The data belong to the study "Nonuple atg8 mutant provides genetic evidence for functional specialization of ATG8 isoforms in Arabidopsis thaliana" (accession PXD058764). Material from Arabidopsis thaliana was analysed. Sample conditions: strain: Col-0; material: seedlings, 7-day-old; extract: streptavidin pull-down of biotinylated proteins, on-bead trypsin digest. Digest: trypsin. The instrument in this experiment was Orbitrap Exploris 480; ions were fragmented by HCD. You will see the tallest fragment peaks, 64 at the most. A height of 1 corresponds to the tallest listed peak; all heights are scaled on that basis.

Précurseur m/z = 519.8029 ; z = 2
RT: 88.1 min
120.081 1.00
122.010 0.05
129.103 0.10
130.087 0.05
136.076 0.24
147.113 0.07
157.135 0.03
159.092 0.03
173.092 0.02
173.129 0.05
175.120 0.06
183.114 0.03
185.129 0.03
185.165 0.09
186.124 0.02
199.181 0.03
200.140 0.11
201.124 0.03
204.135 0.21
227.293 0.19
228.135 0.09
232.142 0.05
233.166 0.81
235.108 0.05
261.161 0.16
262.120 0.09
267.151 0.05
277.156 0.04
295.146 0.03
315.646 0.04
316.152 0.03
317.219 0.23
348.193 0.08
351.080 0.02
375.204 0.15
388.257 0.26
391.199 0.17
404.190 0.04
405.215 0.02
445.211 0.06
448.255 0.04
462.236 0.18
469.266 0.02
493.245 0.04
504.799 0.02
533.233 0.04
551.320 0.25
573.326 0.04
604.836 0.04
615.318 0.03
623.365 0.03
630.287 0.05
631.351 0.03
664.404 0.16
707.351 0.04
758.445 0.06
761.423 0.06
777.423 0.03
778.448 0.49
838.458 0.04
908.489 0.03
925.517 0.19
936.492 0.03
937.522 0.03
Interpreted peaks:
* 147.113 = y1 +K
* 204.135 = y2 +G
* 317.219 = y3 +L
* 388.257 = y4 +A
* 551.320 = y5 +Y
* 664.404 = y6 +L
* 778.448 = y7 +N
* 925.517 = y8 +F
* 261.161 = b2 +LF
* 375.204 = b3 +N
* 129.103 = y1-H2O
* 130.087 = y1-NH3
* 186.124 = y2-H2O
* 761.423 = y7-NH3
* 908.489 = y8-NH3
* 233.166 = a2
* 157.135 = int AL-CO
* 185.129 = int AL
* 200.140 = int NL-CO
* 228.135 = int NL
* 235.108 = int YA
* 262.120 = int FN
* 277.156 = int LY
* 348.193 = int LYA
* 391.199 = int NLY
* 405.215 = int YALG
* 462.236 = int NLYA
* 120.081 = Imm-F
* 136.076 = Imm-Y
Sequence: LFNLYALGK
Assignment confidence: almost certain, 99%
Modifications: none | Molecular formula: C51H79N11O12 | Theoretical neutral mass: 1037.5910 Da | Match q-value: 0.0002 | Order taken from the database: none